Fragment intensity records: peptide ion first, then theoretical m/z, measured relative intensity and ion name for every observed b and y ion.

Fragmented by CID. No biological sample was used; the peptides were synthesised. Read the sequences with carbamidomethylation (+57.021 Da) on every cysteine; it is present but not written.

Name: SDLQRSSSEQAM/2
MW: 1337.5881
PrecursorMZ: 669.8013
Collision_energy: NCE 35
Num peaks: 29
203.066 1 b2
221.095 6 y2
316.150 2 b3
344.175 1 b6++
349.154 6 y3
431.207 1 b8++
444.209 4 b4
448.201 1 y8++
478.197 4 y4
495.728 3 b9++
512.230 2 y9++
559.757 28 b10++
565.229 7 y5
568.772 14 y10++
595.276 100 b11++
600.310 15 b5
626.285 2 y11++
652.261 22 y6
687.342 8 b6
739.293 7 y7
774.374 16 b7
861.406 14 b8
895.394 9 y8
990.449 27 b9
1023.452 4 y9
1118.507 28 b10
1136.536 1 y10
1189.544 5 b11
1251.563 1 y11

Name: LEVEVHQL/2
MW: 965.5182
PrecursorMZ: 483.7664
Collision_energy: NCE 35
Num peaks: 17
243.134 51 b2
260.160 1 y2
313.169 1 y5++
342.202 9 b3
354.190 1 b6++
362.703 6 y6++
397.219 13 y3
418.219 11 b7++
427.224 2 y7++
471.245 5 b4
496.288 11 y4
570.313 5 b5
625.330 23 y5
707.372 4 b6
724.399 100 y6
835.431 2 b7
853.441 4 y7

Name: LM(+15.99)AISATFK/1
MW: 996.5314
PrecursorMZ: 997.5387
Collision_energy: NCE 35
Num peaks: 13
294.181 3 y2
332.164 14 b3
395.229 42 y3
445.248 14 b4
466.266 23 y4
532.280 14 b5
553.298 100 y5
603.317 16 b6
666.382 44 y6
704.365 44 b7
737.419 75 y7
851.433 49 b8
884.455 6 y8